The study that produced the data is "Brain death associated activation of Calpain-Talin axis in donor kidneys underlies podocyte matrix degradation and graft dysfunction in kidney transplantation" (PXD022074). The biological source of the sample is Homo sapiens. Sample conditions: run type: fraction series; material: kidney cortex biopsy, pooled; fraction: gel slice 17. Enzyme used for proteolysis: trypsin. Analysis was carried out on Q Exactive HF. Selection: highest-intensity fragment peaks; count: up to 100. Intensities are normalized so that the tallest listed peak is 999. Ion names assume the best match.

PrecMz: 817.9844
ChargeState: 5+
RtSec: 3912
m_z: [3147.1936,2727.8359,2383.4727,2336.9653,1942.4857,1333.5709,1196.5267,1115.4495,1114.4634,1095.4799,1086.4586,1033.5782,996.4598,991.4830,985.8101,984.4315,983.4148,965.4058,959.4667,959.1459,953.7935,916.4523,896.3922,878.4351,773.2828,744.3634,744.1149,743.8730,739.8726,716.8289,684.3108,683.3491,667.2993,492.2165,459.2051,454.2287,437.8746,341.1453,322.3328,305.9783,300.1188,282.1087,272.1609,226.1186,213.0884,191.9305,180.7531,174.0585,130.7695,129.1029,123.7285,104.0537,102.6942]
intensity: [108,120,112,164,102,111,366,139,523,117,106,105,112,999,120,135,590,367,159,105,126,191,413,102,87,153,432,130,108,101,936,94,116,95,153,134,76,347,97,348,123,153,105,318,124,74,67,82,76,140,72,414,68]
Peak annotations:
y9 1095.4799
y10 +T 1196.5267
y11 +H 1333.5709
y11++ 667.2993
y12++ +V 716.8289
y24+++ 916.4523
y25+++ +Q 959.1459
y26+++ +P 991.4830
b1 +(+42.01)-M 174.0585
b3 +ER 459.2051
b5 +PQ 684.3108
b7 +PD 896.3922
b8 +S 983.4148
b8++ 492.2165
b9 +M 1114.4634
b17++ 984.4315
b8-H2O 965.4058
int. PD 213.0884
int. PQ 226.1186
int. PDS-H2O 282.1087
int. PDS 300.1188
int. QPD 341.1453
int. PQDL 454.2287
M immonium 104.0537
Peptide candidates:
#1 (+42.01)-MERPQPDSMPQDLSEALKEATKEVHTQAENAEFMR (confidence 90%)
Elemental formula: C171H273N49O61S3 | Bond coverage: 13 of 34 | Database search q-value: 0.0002 | Organism: Homo sapiens | Observed mass: 4084.886 Da | Residues whose order the peaks leave open: E2-R3, P4-Q5, P6-D7, D12-L17, K18-E23, Q27-R35